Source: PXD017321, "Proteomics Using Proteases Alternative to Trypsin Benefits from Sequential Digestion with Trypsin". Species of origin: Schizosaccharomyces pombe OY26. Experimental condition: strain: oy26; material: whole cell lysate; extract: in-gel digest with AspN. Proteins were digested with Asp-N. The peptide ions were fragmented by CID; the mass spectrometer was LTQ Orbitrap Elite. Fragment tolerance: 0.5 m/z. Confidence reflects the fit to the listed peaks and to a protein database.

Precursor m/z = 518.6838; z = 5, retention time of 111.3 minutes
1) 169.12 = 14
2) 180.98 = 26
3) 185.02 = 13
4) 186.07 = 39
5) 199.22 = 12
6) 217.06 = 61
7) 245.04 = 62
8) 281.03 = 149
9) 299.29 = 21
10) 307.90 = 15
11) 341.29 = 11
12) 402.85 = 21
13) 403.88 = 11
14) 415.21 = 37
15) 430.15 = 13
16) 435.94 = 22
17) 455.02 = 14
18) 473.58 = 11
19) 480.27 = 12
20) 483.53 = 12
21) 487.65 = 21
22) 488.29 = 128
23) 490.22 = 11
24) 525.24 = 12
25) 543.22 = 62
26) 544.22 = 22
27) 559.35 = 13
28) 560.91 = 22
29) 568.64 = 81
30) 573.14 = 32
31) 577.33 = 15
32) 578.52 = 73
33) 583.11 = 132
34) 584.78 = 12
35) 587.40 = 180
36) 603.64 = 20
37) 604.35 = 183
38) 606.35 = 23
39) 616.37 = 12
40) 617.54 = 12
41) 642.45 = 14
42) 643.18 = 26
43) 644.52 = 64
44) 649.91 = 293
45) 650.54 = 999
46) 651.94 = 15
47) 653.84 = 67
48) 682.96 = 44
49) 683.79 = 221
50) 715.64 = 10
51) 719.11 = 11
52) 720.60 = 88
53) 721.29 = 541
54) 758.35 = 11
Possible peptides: {"DEGQLVPREEMVSVLKKLLKYD": "high"}
Mods: none
Chemical formula: C115H193N29O36S
Theoretical neutral mass: 2588.3884 Da
Mass error: -2.2 ppm
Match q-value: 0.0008
Protein match: Histidine--tRNA ligase, mitochondrial (hts1, O43011)
Protein positions: 542-563
Neutral mass: 2588.383 Da
Identified fragments: 217.06 a2, 245.04 b2, 543.22 b5, 544.22 b5 iso1, 604.35 b16+++ or y10++, 683.79 b12-NH3++ or b12-H2O++